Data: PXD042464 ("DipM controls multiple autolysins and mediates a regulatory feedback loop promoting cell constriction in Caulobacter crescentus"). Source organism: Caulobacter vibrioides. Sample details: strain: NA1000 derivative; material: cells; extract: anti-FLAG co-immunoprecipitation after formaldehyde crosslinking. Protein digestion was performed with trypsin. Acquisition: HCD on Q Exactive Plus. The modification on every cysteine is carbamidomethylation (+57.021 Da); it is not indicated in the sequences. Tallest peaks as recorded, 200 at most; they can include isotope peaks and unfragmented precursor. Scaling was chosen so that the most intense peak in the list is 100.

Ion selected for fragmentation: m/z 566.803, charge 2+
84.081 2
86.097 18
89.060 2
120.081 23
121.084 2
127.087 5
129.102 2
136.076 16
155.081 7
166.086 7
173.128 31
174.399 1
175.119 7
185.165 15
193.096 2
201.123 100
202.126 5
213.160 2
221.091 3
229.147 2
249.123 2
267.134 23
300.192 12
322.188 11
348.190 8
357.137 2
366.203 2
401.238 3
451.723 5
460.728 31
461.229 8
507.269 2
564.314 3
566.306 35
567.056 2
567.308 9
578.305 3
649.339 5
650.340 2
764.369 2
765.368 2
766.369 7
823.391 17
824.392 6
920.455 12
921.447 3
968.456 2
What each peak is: [(175.119, "y1 +R"), (322.188, "y2 +F"), (564.314, "y4 +LE"), (766.369, "y6 +SD"), (823.391, "y7 +G"), (920.455, "y8 +P"), (460.728, "y8²⁺"), (213.160, "b2 +LV"), (451.723, "y8-H2O²⁺"), (185.165, "a2"), (86.097, "imm L/I"), (120.081, "imm F"), (121.084, "imm F isotope"), (461.229, "y8²⁺ isotope"), (824.392, "y7 isotope")]
Likeliest peptide: LVPGSDLEFR
Confidence: near certain
Other candidates: none
Calculated monoisotopic mass: 1131.5924 Da
Backbone bonds with an ion: 6 of 9
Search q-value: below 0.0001
From protein: Zn-dependent protease family protein (CCNA_00311, A0A0H3C495)
Protein's organism: Caulobacter vibrioides
Observed mass: 1131.591 Da
Another precursor seems to contribute: YGFDAAFGGAR, charge 2, m/z 566.26; its peaks: b2 221.091, y5 507.269, y6 578.305, y7 649.339, y8 764.369, y10 968.456